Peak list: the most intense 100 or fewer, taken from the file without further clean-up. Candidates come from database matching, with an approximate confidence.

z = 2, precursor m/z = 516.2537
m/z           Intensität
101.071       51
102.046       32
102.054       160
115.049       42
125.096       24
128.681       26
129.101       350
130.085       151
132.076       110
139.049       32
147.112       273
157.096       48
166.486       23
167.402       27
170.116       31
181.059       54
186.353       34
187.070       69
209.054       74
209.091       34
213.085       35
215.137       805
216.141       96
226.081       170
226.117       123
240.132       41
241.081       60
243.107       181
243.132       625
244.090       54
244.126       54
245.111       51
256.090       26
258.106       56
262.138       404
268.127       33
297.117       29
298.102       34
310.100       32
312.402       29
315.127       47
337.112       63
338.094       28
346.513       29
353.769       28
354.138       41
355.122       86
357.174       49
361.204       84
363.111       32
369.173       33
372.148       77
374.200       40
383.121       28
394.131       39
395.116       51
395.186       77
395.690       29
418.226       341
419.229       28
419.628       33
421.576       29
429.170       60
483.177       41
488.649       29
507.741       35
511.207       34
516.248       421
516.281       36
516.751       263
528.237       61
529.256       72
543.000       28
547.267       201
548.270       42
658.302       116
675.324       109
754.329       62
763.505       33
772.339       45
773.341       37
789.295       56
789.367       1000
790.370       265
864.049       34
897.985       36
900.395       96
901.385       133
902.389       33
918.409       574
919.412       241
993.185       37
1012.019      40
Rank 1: IENQEGVDK (firm, 99%)
Mods: none
Precursor mass error: -0.2 ppm
Share of listed intensity explained: 80%
Backbone bonds with an ion: 8 of 8
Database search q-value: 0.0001
Protein match: Pyruvate kinase (Bma-pyk-1, A0A0K0JAY7)
Taxon: Brugia malayi
Measured neutral mass: 1030.493 Da
Stretches of unproven order: none
Ion assignments:
  147.112 y1 +K
  262.138 y2 +D
  361.204 y3 +V
  418.226 y4 +G
  547.267 y5 +E
  675.324 y6 +Q
  789.367 y7 +N
  395.186 y7²⁺
  918.409 y8 +E
  243.132 b2 +IE
  357.174 b3 +N
  129.101 y1-H2O
  130.085 y1-NH3
  244.126 y2-H2O
  245.111 y2-NH3
  529.256 y5-H2O
  658.302 y6-NH3
  772.339 y7-NH3
  900.395 y8-H2O
  901.385 y8-NH3
  215.137 a2
  507.741 parent-NH3²⁺
  516.248 parent²⁺
  157.096 internal-GV
  187.070 internal-EG
  226.081 internal-EN-H2O
  243.107 internal-NQ
  244.090 internal-EN
  258.106 internal-QE
  297.117 internal-QEG-H2O
  315.127 internal-QEG
  354.138 internal-ENQ-H2O
  372.148 internal-ENQ
  429.170 internal-NQEG
  101.071 imm. Q
  102.054 imm. E
  216.141 a2 13C
  395.690 y7²⁺ 13C
  419.229 y4 13C
  516.751 parent²⁺ 13C
  548.270 y5 13C
  773.341 y7-NH3 13C
  790.370 y7 13C
  902.389 y8-NH3 13C
  919.412 y8 13C

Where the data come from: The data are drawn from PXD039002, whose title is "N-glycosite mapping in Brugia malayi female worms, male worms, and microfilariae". The origin of the sample is Brugia malayi. The sample: material: whole worms; time: adult male; treatment: PNGase F deglycosylation in 18O water; extract: total tryptic peptides (no enrichment). The proteins were cleaved with trypsin. Acquisition instrument: Q Exactive.